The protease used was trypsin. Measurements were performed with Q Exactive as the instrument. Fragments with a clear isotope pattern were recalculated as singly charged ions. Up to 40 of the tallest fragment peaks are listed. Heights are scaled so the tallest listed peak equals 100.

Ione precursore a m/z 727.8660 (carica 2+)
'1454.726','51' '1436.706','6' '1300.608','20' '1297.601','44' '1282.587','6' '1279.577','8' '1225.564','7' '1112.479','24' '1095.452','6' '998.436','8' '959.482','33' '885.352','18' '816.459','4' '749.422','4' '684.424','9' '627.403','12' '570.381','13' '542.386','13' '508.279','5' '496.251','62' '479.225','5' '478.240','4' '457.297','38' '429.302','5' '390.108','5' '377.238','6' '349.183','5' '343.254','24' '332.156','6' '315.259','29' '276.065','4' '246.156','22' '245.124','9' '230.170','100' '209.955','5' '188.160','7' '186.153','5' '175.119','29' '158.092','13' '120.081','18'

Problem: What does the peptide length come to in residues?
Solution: Its length is 11 residues.

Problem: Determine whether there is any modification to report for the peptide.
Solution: Yes. The peptide carries the following: a TMT 6/10/11-plex tag on the N-terminus and carbamidomethylation on C6.

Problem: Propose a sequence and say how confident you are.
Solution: [+229.1629]-INIGGC[+57.0215]DFSSR - 0.99

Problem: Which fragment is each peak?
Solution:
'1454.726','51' [parent+] '1436.706','6' [n/a] '1300.608','20' [n/a] '1297.601','44' [n/a] '1282.587','6' [n/a] '1279.577','8' [n/a] '1225.564','7' [n/a] '1112.479','24' [y(10)+] '1095.452','6' [y(10)-NH3+] '998.436','8' [y(9)+] '959.482','33' [b(7)+] '885.352','18' [y(8)+] '816.459','4' [n/a] '749.422','4' [n/a] '684.424','9' [b(5)+] '627.403','12' [b(4)+] '570.381','13' [b(3)+] '542.386','13' [a(3)+] '508.279','5' [n/a] '496.251','62' [y(4)+] '479.225','5' [y(4)-NH3+] '478.240','4' [y(4)-H2O+] '457.297','38' [b(2)+] '429.302','5' [a(2)+] '390.108','5' [int(GGC[+57.0215]D)] '377.238','6' [n/a] '349.183','5' [y(3)+] '343.254','24' [b(1)+] '332.156','6' [y(3)-NH3+] '315.259','29' [a(1)+] '276.065','4' [int(C[+57.0215]D)] '246.156','22' [n/a] '245.124','9' [y(2)-NH3+] '230.170','100' [whole tag] '209.955','5' [n/a] '188.160','7' [n/a] '186.153','5' [n/a] '175.119','29' [y(1)+] '158.092','13' [y(1)-NH3+] '120.081','18' [imm F]

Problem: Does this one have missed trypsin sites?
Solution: No.

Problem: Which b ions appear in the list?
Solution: b1, b2, b3, b4, b5 and b7.

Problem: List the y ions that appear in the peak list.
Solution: y1, y3, y4, y8, y9 and y10.

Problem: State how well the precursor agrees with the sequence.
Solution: Computed m/z 727.8666, giving -0.8 ppm error.